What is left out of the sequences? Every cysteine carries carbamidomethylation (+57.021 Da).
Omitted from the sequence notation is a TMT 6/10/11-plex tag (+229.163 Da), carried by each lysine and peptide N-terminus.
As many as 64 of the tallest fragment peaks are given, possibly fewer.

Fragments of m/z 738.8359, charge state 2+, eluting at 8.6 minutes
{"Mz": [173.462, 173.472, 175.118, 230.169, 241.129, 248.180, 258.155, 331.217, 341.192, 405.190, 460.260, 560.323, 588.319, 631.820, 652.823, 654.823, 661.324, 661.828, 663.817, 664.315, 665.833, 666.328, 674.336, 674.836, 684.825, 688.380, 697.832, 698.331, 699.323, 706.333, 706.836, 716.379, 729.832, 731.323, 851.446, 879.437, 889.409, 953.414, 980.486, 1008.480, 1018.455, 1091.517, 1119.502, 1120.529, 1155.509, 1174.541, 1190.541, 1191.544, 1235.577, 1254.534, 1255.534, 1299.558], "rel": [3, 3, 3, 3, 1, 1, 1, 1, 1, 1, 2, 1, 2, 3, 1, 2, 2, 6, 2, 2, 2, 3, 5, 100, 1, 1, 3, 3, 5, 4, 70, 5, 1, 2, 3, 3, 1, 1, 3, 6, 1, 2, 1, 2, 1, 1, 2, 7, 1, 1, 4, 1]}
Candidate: TEQQYEM[Oxidation]M[Oxidation]R 0.90
Modifications: oxidation on M7 and oxidation on M8
Calculated monoisotopic mass: 1475.6588 Da
Error: -1.0 ppm
Bonds covered: 8 of 8
Neutral mass: 1475.657 Da
Order not shown by the fragments: none
Annotated peaks: 175.118 [y1+], 230.169 [cleaved tag], 258.155 [y2-CH4SO+], 331.217 [b1+], 405.190 [y3-CH4SO+], 460.260 [b2+], 560.323 [a3+], 588.319 [b3+], 688.380 [a4+], 706.836 [p-CH4SO++], 716.379 [b4+], 729.832 [p-H2O++], 851.446 [a5+], 879.437 [b5+], 953.414 [y7-CH4SO+], 980.486 [a6+], 1008.480 [b6+], 1091.517 [b7-CH4SO+], 1155.509 [b7+]

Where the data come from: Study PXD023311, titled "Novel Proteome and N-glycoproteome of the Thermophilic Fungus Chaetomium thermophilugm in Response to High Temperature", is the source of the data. Source species: Thermochaetoides thermophila. Recorded for this sample: strain: CGMCC 3.17990; material: mycelium; medium: CCM medium; time: 3 days growth; temperature: 30, 50 and 55 °C mixed in one TMT set; fraction: 7. The digest was prepared with trypsin. Instrument: Q Exactive Plus, HCD.